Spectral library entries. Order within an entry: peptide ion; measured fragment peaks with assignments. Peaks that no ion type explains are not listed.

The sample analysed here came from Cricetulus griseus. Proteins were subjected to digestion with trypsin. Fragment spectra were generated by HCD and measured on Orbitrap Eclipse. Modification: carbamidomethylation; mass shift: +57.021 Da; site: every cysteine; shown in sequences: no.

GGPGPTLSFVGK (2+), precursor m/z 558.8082
peak 120.081 6 <immonium F>
peak 127.087 4 <int GP-CO>
peak 129.102 27 <y(1)-H2O>
peak 130.086 4 <y(1)-NH3>
peak 147.113 10 <y(1)>
peak 155.082 12 <int GP>
peak 173.129 7 <int LS-CO>
peak 186.124 3 <y(2)-H2O>
peak 187.108 4 <y(2)-NH3>
peak 194.093 3 <b(3)-H2O>
peak 201.124 7 <int LS>
peak 204.135 20 <y(2)>
peak 212.103 8 <b(3)>
peak 215.139 3 <int TL>
peak 241.130 9 <a(4)>
peak 269.125 21 <b(4)>
peak 303.203 6 <y(3)>
peak 424.748 33 <y(8) 2+>
peak 450.272 5 <y(4)>
peak 453.259 3 <y(9) 2+>
peak 492.780 10 <y(10)-H2O 2+>
peak 501.786 100 <y(10) 2+>
peak 521.292 3 <y(11)-H2O 2+>
peak 530.297 6 <y(11) 2+>
peak 537.305 12 <y(5)>
peak 549.802 21 <p-H2O 2+>
peak 645.362 3 <int PTLSFV>
peak 650.389 9 <y(6)>
peak 751.437 7 <y(7)>
peak 830.476 4 <y(8)-H2O>
peak 848.489 51 <y(8)>
peak 887.500 4 <y(9)-H2O>
peak 905.511 38 <y(9)>
peak 1002.563 2 <y(10)>
Probability: 0.99

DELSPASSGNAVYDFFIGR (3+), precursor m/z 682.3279
peak 169.097 4 <int PA>
peak 173.128 2 <int LS-CO>
peak 175.119 5 <y(1)>
peak 185.092 2 <int SP>
peak 201.124 6 <int LS>
peak 217.082 19 <a(2)>
peak 232.141 10 <y(2)>
peak 245.077 43 <b(2)>
peak 251.103 3 <int YD-CO>
peak 256.130 6 <int SPA>
peak 259.104 3 <int SGN>
peak 279.098 5 <int YD>
peak 330.142 2 <int SGNA>
peak 330.166 4 <a(3)>
peak 340.151 3 <b(3)-H2O>
peak 343.162 3 <int SPAS>
peak 345.225 10 <y(3)>
peak 358.162 23 <b(3)>
peak 426.167 2 <int YDF>
peak 427.183 5 <b(4)-H2O>
peak 445.194 19 <b(4)>
peak 459.230 2 <y(7) 2+>
peak 492.294 16 <y(4)>
peak 514.227 6 <int PASSGN>
peak 639.362 36 <y(5)>
peak 700.313 2 <b(7)>
peak 754.390 37 <y(6)>
peak 791.888 4 <y(15)-H2O 2+>
peak 792.387 4 <y(15)-NH3 2+>
peak 800.893 19 <y(15) 2+>
peak 844.406 3 <y(16) 2+>
peak 844.909 4 <y(16) 2+ isotope>
peak 917.453 100 <y(7)>
peak 958.412 5 <b(10)>
peak 1011.440 3 <b(11)-H2O>
peak 1016.521 22 <y(8)>
peak 1029.450 19 <b(11)>
peak 1087.559 8 <y(9)>
peak 1128.519 3 <b(12)>
peak 1201.599 3 <y(10)>
peak 1258.621 4 <y(11)>
peak 1345.657 3 <y(12)>
peak 1432.686 6 <y(13)>
Probability: 0.99

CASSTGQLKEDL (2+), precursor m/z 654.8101
peak 132.102 9 <y(1)>
peak 133.043 20 <a(1)>
peak 204.080 100 <a(2)>
peak 232.075 82 <b(2)>
peak 242.187 8 <int LK>
peak 247.129 13 <y(2)>
peak 301.097 10 <b(3)-H2O>
peak 319.108 50 <b(3)>
peak 388.130 12 <b(4)-H2O>
peak 486.257 8 <y(4)-H2O>
peak 489.177 8 <b(5)-H2O>
peak 504.267 46 <y(4)>
peak 580.258 9 <b(11)-H2O 2+>
peak 589.263 21 <b(11) 2+>
peak 617.352 24 <y(5)>
peak 645.806 17 <p-H2O 2+>
peak 802.432 36 <y(7)>
peak 805.353 9 <b(8)>
peak 903.480 28 <y(8)>
peak 990.512 35 <y(9)>
peak 1059.533 10 <y(10)-H2O>
peak 1062.490 7 <b(10)>
peak 1077.544 88 <y(10)>
peak 1148.581 10 <y(11)>
peak 1177.517 7 <b(11)>
Probability: 0.99

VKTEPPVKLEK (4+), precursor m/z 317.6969
peak 129.102 100 <y(1)-H2O>
peak 130.086 26 <y(1)-NH3>
peak 147.113 42 <y(1)>
peak 228.171 10 <b(2)>
peak 258.145 13 <y(2)-H2O>
peak 276.156 8 <y(2)>
peak 325.224 5 <int PVK>
peak 348.227 5 <y(6)-H2O 2+>
peak 357.232 18 <y(6) 2+>
peak 359.194 4 <int KTE>
peak 389.240 17 <y(3)>
peak 405.758 9 <y(7) 2+>
peak 438.308 5 <int PVKL>
peak 499.327 5 <y(4)-H2O>
peak 517.336 18 <y(4)>
peak 567.352 4 <int PVKLE>
peak 616.404 13 <y(5)>
peak 713.456 10 <y(6)>
peak 810.509 4 <y(7)>
Probability: 0.99